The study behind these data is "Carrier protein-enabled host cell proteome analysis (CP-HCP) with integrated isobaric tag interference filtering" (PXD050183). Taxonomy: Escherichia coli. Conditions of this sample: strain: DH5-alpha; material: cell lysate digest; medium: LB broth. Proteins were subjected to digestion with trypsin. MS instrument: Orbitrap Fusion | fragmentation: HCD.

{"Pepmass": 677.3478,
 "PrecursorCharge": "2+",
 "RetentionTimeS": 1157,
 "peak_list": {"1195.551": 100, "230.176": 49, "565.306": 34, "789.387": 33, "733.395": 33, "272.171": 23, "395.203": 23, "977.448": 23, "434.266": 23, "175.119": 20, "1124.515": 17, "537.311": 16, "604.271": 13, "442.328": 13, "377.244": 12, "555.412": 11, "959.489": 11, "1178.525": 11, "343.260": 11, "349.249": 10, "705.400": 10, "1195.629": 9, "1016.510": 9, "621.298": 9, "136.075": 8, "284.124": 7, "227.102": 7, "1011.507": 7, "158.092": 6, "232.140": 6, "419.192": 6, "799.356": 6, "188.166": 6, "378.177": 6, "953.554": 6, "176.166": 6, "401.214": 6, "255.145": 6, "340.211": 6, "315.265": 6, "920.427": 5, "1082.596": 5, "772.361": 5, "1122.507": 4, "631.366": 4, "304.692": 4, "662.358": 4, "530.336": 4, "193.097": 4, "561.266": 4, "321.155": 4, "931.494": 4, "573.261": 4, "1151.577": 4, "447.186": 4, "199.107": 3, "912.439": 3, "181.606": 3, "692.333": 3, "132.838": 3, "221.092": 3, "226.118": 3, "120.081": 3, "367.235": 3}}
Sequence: (+229.16)-FGMPAPEGYR
Chance of being right: 0.99
PTMs: a TMT 6/10/11-plex tag on the N-terminus
Molecular formula: C59[13C]4H93N14[15N]O16S
Calculated monoisotopic mass: 1352.6750 Da
Error: +4.5 ppm
Species: Escherichia coli
Observed mass: 1352.681 Da
Cleavage: one end was not made by the enzyme
Stretches of unproven order: P6-E7
Labelled peaks: 565.306 = b3, 789.387 = y7, 733.395 = b5, 395.203 = y3, 977.448 = y9, 434.266 = b2, 175.119 = y1, 537.311 = a3, 604.271 = y5-17, 377.244 = b1, 959.489 = b7, 349.249 = a1, 705.400 = a5, 1016.510 = b8, 621.298 = y5, 136.075 = imm. Y, 284.124 = PEG internal, 227.102 = PE internal, 158.092 = y1-17, 378.177 = y3-17, 920.427 = y8, 772.361 = y7-17, 662.358 = b4, 193.097 = GY-28 internal, 321.155 = y2-17, 931.494 = a7, 447.186 = PEGY internal, 199.107 = PE-28 internal, 692.333 = y6, 221.092 = GY internal, 120.081 = imm. F